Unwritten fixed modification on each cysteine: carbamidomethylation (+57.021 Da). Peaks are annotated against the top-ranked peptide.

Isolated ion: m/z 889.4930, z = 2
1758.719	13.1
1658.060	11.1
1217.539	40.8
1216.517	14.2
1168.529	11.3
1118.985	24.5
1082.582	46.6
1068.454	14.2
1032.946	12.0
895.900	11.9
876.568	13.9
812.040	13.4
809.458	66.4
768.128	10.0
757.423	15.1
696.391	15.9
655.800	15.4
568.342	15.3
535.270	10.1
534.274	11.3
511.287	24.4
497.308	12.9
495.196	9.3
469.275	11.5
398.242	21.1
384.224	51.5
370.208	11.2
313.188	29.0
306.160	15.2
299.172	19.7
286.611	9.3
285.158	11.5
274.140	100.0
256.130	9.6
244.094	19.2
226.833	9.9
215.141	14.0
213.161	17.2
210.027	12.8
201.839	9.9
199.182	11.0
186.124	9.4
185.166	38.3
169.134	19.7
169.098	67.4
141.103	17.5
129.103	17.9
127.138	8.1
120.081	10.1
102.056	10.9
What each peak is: y3-H2O at 256.130 | y3 at 274.140 | int VNA at 285.158 | int NAL at 299.172 | b3 at 313.188 | int NALA at 370.208 | b4 at 384.224 | int VNAL at 398.242 | b5 at 497.308 | int PIDGK at 511.287 | b6 at 568.342 | y8 at 757.423 | y11 at 1082.582
Likeliest peptide: VVNALAQPIDGKGQIPAS 90%
PTMs: none
Chemical formula: C78H132N22O25
Calculated mass: 1776.9734 Da
Precursor error: -1.1 ppm
Matched intensity: 36%
Bond coverage: 7 of 17
Organism: Marchantia polymorpha
Observed mass: 1776.971 Da
Residues whose order the peaks leave open: V1-N3, P8-D10, G11-I15, P16-S18

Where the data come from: Sample source (organism): Marchantia polymorpha. Proteolysis was carried out with trypsin. Acquisition details: instrument Q Exactive, fragmentation HCD.